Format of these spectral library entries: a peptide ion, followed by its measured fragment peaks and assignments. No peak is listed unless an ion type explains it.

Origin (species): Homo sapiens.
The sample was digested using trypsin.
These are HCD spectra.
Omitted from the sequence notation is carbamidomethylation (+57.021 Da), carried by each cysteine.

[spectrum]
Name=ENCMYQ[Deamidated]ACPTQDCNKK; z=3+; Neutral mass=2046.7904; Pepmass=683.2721
   peak_mz       Int.      label
   226.082         21    b2-H2O+
   244.092          8        b2+
   265.118          9 YQ[Deamidated]-CO internal
   292.078          7 CM internal
   293.113         16 YQ[Deamidated] internal
   364.151         10 YQ[Deamidated]A internal
   372.224          9    y3-NH3+
   386.112         52    b3-H2O+
   404.122          9        b3+
   495.739         27       y8++
   549.285         10        y4+
   575.752         25       y9++
   602.237          7     y14+++
   611.270         27      y10++
   664.306         13        y5+
   666.784         15  y11-H2O++
   675.792         22      y11++
   757.323         61      y12++
   792.369          8        y6+
   822.845         19      y13++
   893.411          9        y7+
   902.859         14      y14++
   972.454         11    y8-H2O+
   973.444          8    y8-NH3+
   990.465        100        y8+
  1150.500         12        y9+
  1221.536         17       y10+
Probability correct: 99%

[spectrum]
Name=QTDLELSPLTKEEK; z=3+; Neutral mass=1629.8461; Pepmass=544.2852
   peak_mz       Int.      label
   129.101         31    y1-H2O+
   130.085         15    y1-NH3+
   147.112         15        y1+
   183.148         29 PL-CO internal
   185.090         15 SP internal
   201.122         40 LS internal
   211.142         12 PL internal
   212.101         12    b2-H2O+
   215.138         29 LT internal
   229.116         13 DL internal
   230.148         14 TK internal
   243.131         27 LE internal
   258.143         33    y2-H2O+
   276.154         28        y2+
   327.128         20    b3-H2O+
   387.186         15    y3-H2O+
   413.734         18   y7-H2O++
   422.738        100       y7++
   440.210         20    b4-H2O+
   441.192         16    b4-NH3+
   466.254         50       y8++
   522.798         13       y9++
   533.288         19        y4+
   538.615         21 precursor-NH3+++
   569.252         65    b5-H2O+
   569.328         13 PLTKE internal
   578.309         28  y10-H2O++
   634.335         70        y5+
   682.335         37    b6-H2O+
   698.369         15 PLTKEE internal
   747.420         30        y6+
   769.366         13    b7-H2O+
   844.470         91        y7+
   931.503         36        y8+
Probability correct: 99%

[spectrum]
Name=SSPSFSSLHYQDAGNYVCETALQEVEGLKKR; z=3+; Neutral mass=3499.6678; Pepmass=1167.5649
   peak_mz       Int.      label
   133.043         15 C(cam) immonium
   136.075         42 Y immonium
   175.119         33        y1+
   185.092         15 SP internal
   303.213         16        y2+
   341.144         15    b4-H2O+
   431.308         23        y3+
   488.211         16    b5-H2O+
   601.412         61        y5+
   686.403         15      y12++
   730.455         35        y6+
   829.523         48        y7+
   830.938         18      y14++
   871.373         21      b16++
   930.432         22        b9+
   958.565         69        y8+
  1086.623        100        y9+
  1093.489         16       b10+
  1199.708         70       y10+
  1270.744         55       y11+
  1286.131         18      y22++
  1336.574         27       b12+
  1354.652         33      y23++
  1371.792         56       y12+
  1407.604         19       b13+
  1500.838         37       y13+
  1578.669         29       b15+
  1643.845         21   y14-NH3+
  1660.865         74       y14+
  1741.724         21       b16+
  1759.927         23       y15+
  1840.820         25       b17+
Probability correct: 99%

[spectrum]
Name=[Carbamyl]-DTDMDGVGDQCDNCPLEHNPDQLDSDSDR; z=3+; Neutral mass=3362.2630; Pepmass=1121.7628
   peak_mz       Int.      label
   175.119         30        y1+
   217.082         17 TD internal
   377.179         34        y3+
   506.154         46        b4+
   579.237         42        y5+
   603.169         14    b5-H2O+
   621.182         40        b5+
   660.196         23    b6-H2O+
   678.203         48        b6+
   694.263         23        y6+
   749.279         17        a7+
   759.259         24    b7-H2O+
   764.320         22      y13++
   777.274         54        b7+
   834.297         15        b8+
   869.388         72      y15++
   935.413         33        y8+
   949.398         30      y16++
  1006.423         31      y17++
  1063.933         13      y18++
  1143.953         55      y19++
  1147.488         72       y10+
  1207.992         18      y20++
  1208.489         28 y20++ iso1
  1261.532         15       y11+
  1285.500         24  y22-NH3++
  1294.008        100      y22++
  1372.040         31      y24++
  1421.063         13  y25-NH3++
  1429.568         27      y25++
Probability correct: 99%

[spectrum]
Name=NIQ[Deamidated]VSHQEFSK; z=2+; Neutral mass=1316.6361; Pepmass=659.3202
   peak_mz       Int.      label
   200.139        100        a2+
   211.108          6    b2-NH3+
   228.134         41        b2+
   234.144         12        y2+
   357.177         37        b3+
   381.213         10        y3+
   431.706          6       y7++
   481.242          3       y8++
   510.257          9        y4+
   536.756         20   y9-H2O++
   545.761         14       y9++
   602.303         11      y10++
   621.288          5    y5-NH3+
   638.313         16        y5+
   650.815         16 precursor-NH3++
   775.373         25        y6+
   808.404          3        b7+
   844.397          6    y7-H2O+
   862.403         61        y7+
   937.444          7        b8+
   961.470         45        y8+
  1072.506         20    y9-H2O+
  1084.507          6        b9+
  1090.513         83        y9+
  1153.521          3   b10-H2O+
Probability correct: 90%

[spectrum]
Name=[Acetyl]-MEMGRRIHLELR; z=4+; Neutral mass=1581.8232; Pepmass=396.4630
   peak_mz       Int.      label
   102.055          3 E immonium
   104.053         23 M immonium
   110.072          6 H immonium
   146.064         24        a1+
   158.092          2    y1-NH3+
   174.059          6        b1+
   175.119          6        y1+
   271.176          2    y2-NH3+
   288.203         14        y2+
   334.198          2       y5++
   383.902          2      y9+++
   417.246          7        y3+
   427.584         17     y10+++
   470.598        100     y11+++
   527.257          6       b8++
   530.331          5        y4+
   566.838          4   y9-NH3++
   696.880          2  y11-NH3++
Probability correct: 99%